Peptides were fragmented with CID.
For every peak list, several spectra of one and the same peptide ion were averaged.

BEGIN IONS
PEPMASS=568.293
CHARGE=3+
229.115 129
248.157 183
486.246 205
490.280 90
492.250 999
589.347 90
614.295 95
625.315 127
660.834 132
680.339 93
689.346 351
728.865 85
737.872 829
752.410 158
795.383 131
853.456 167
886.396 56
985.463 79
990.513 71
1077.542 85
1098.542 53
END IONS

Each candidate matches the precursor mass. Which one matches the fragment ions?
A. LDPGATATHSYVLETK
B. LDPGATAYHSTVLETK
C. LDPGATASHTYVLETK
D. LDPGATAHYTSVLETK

C
Matched b and y ions stand at 11 for A, 10 for B, 13 for C and 10 for D.

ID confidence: 99%
Identified fragments: 248.16 y2 | 490.28 y4 | 589.35 y5 | 752.41 y6 | 853.46 y7 | 990.51 y8 | 1077.54 y9 | 625.32 y11++ | 660.83 y12++ | 689.35 y13++ | 737.87 y14++ | 492.25 y14+++ | 795.38 y15++ | 229.12 b2 | 680.34 y13-H2O++ | 728.87 y14-H2O++